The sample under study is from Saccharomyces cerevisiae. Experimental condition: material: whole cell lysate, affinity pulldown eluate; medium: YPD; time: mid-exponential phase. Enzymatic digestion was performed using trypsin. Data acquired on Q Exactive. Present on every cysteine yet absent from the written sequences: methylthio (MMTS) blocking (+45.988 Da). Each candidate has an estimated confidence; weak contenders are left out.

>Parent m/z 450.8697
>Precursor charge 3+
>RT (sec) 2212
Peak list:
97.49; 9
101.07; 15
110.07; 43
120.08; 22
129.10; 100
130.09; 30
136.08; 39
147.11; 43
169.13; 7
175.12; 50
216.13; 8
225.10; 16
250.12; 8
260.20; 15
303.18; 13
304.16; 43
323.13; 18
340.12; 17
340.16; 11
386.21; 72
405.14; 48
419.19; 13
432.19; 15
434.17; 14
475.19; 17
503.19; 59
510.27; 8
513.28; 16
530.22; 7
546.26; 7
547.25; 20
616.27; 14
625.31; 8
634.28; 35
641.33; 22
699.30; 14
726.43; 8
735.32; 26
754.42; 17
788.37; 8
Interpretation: HSDYITSQDER, near certain, 99%
PTMs: none
Chemical formula: C55H83N17O23
Error: +1.8 ppm
Bond coverage: 9 of 10
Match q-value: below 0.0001
Protein: Protein KTI12 (KTI12, P34253)
Taxon: Saccharomyces cerevisiae
Annotated peaks: 503.19 -> b4, 175.12 -> y1, 304.16 -> y2, 110.07 -> H immonium, 136.08 -> Y immonium, 634.28 -> y5, 735.32 -> y6, 547.25 -> y4, 475.19 -> a4, 340.12 -> b3, 225.10 -> b2, 101.07 -> Q immonium, 699.30 -> b6-H2O, 616.27 -> b5, 419.19 -> y3, 530.22 -> y4-NH3